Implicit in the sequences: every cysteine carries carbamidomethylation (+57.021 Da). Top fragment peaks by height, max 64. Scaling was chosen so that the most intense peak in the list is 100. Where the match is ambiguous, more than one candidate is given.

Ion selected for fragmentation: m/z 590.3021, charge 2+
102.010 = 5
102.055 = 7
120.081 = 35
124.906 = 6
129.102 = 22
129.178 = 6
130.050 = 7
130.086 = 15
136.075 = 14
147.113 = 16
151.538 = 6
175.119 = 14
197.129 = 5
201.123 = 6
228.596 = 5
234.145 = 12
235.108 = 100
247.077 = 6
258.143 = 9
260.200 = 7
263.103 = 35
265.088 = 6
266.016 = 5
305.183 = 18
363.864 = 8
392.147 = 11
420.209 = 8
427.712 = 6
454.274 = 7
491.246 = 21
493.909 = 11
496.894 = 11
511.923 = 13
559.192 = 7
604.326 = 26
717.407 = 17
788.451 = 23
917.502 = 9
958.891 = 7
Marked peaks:
Imm-E 102.055
Imm-F 120.081
y1-H2O 129.102
y1-NH3 130.086
y1 147.113
y2 234.145
a2 235.108
b2 263.103
y3 305.183
b3 392.147
y4 420.209
y5 491.246
y6 604.326
y7 717.407
y8 788.451
y9 917.502
Sequences that fit:
1. DFEALLADASK (0.99)
Formula: C52H82N12O19 | Calculated mass: 1178.5819 Da | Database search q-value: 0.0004 | Species: Homo sapiens | Order not shown by the fragments: D1-F2

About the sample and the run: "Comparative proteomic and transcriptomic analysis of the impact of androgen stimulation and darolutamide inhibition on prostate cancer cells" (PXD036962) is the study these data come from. Material from Homo sapiens was analysed. Androgen-sensitive VCaP prostate cancer cells were stimulated with the synthetic androgen R1881 and treated with the AR antagonist darolutamide, and profiled by label-free proteomics at two time points. The study compares protein responses with transcript responses to androgen stimulation and AR inhibition. Sample details: strain: VCaP; material: prostate cancer cell line. Protein digestion was performed with trypsin. Spectra were acquired by HCD fragmentation; the instrument was Q Exactive Plus.